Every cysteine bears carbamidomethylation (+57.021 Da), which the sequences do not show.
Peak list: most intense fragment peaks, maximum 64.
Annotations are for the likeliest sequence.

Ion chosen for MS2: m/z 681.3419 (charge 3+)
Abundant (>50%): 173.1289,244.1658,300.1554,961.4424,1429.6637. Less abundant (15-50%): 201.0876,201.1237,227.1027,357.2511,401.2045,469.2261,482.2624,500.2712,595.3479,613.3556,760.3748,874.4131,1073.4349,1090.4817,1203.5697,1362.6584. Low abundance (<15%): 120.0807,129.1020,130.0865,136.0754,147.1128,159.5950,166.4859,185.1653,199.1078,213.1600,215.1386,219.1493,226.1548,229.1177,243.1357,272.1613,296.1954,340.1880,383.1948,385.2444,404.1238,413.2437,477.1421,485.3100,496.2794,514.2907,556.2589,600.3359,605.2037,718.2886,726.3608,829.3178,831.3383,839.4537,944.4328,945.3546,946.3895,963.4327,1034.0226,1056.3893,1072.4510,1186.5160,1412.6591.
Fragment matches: [(147.1128, "y(1) +K"), (244.1658, "y(2) +P"), (357.2511, "y(3) +L"), (485.3100, "y(4) +Q"), (600.3359, "y(5) +D"), (760.3748, "y(6) +C"), (874.4131, "y(7) +N"), (961.4424, "y(8) +S"), (1090.4817, "y(9) +E"), (1203.5697, "y(10) +L"), (1429.6637, "y(12) +PE"), (201.1237, "b(2) +TV"), (272.1613, "b(3) +A"), (401.2045, "b(4) +E"), (500.2712, "b(5) +V"), (613.3556, "b(6) +L"), (839.4537, "b(8) +PE"), (129.1020, "y(1)-H2O"), (130.0865, "y(1)-NH3"), (226.1548, "y(2)-H2O"), (383.1948, "b(4)-H2O"), (482.2624, "b(5)-H2O"), (595.3479, "b(6)-H2O"), (173.1289, "a(2)"), (185.1653, "int. VL-CO"), (199.1078, "int. PE-CO"), (201.0876, "int. AE"), (213.1600, "int. VL"), (215.1386, "int. EL-CO"), (227.1027, "int. PE"), (229.1177, "int. EV"), (243.1357, "int. EL"), (300.1554, "int. VAE"), (340.1880, "int. LPE"), (404.1238, "int. CDQ"), (477.1421, "int. SNCD"), (556.2589, "int. PELES")]
Best candidate: TVAEVLPELESNCDQLPK (0.99)
Modifications: only the fixed ones
Monoisotopic mass: 2041.0038 Da
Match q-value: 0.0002
Source protein: Prefoldin subunit 2 (LOC113505915, A0A7E5WVM7)
Residues: 74-91
Taxon: Trichoplusia ni
Observed mass: 2041.004 Da

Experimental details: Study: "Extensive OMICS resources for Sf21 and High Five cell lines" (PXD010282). Species listed for the study: Spodoptera frugiperda and Trichoplusia ni. The sample: strain: High Five; material: cells; extract: tryptic peptides, high pH reversed-phase prefractionated; method: MaxQuant Andromeda peak list, HCD FTMS. The enzyme used for digestion was trypsin. Where isotope peaks gave a fragment's charge, it was converted to its singly charged m/z.